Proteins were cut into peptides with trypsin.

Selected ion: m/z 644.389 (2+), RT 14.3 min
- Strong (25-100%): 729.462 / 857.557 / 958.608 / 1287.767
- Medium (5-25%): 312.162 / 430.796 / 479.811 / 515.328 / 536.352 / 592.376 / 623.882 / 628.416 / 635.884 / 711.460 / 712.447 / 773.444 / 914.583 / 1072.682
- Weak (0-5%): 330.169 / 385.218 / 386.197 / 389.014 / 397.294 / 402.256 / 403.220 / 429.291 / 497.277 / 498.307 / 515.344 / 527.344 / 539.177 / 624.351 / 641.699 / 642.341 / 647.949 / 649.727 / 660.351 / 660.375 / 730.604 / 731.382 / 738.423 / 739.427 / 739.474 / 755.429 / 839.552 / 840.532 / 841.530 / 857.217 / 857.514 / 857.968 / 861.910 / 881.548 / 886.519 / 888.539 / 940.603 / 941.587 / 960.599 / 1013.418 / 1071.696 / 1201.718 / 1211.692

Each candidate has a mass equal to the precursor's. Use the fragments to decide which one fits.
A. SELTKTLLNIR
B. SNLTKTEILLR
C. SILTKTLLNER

Option A.

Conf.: high
Peak annotations: 1287.77 parent, 857.56 y7, 958.61 y8, 729.46 y6, 628.42 y5, 635.88 parent-NH3²⁺, 711.46 y6-H2O, 536.35 y9²⁺, 712.45 y6-NH3, 479.81 y8²⁺, 515.33 y4, 773.44 b7, 330.17 b3, 527.34 y9-H2O²⁺, 1071.70 y9, 886.52 b8, 498.31 y4-NH3, 755.43 b7-H2O, 660.35 b6, 941.59 y8-NH3, 642.34 b6-H2O, 940.60 y8-H2O, 385.22 y3-NH3, 839.55 y7-H2O, 840.53 y7-NH3